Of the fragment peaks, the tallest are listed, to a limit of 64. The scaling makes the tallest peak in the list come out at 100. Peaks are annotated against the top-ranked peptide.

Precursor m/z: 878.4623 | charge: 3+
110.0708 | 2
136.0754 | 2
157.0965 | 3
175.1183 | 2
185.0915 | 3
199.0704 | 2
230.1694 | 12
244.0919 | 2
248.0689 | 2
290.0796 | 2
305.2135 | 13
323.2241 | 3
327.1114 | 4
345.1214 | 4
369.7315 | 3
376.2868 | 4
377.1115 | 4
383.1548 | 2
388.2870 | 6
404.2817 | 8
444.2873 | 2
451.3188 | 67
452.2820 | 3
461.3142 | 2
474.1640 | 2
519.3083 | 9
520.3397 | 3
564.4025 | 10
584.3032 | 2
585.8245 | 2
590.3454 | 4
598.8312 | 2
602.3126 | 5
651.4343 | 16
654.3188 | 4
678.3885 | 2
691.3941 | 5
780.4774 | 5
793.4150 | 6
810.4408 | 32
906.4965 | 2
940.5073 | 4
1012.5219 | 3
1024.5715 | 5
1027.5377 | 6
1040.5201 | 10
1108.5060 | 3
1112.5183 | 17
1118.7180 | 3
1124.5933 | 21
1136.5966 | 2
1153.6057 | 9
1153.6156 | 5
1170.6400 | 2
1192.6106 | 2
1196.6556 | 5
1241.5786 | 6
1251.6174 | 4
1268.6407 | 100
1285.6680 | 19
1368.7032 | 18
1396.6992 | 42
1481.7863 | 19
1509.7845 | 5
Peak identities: 451.3188 (y1); 564.4025 (y2); 651.4343 (y3); 780.4774 (y4); 940.5073 (y5); 1027.5377 (y6); 1124.5933 (y7); 461.3142 (b1); 810.4408 (b4); 1024.5715 (b6); 1153.6156 (b7); 1268.6407 (b8); 1396.6992 (b9); 1509.7845 (b10); 678.3885 (b3-NH3); 793.4150 (b4-NH3); 906.4965 (b5-NH3); 1136.5966 (b7-NH3); 1251.6174 (b8-NH3); 1368.7032 (a9); 1481.7863 (a10); 157.0965 (int. PS-CO); 185.0915 (int. PS); 244.0919 (int. DQ); 248.0689 (int. SC[Carbamidomethyl]); 290.0796 (int. C[Carbamidomethyl]E); 327.1114 (int. PSC[Carbamidomethyl]-H2O); 345.1214 (int. PSC[Carbamidomethyl]); 377.1115 (int. SC[Carbamidomethyl]E); 474.1640 (int. PSC[Carbamidomethyl]E); 136.0754 (immonium Y); 305.2135 (whole tag)
Peptide call: [TMTpro]-RYADLTEDQLPSC[Carbamidomethyl]ESLK[TMTpro]
Match confidence: 99%
Calculated mass: 2632.3664 Da
Precursor error: -0.5 ppm
Bonds covered: 13 of 16
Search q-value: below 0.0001

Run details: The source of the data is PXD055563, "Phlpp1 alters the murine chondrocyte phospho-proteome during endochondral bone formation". This sample is of Mus musculus origin. Sample conditions: material: chondrocytes; extract: total protein (unenriched); fraction: 09. Protease used: trypsin. What were the spectra measured on? Orbitrap Fusion Lumos.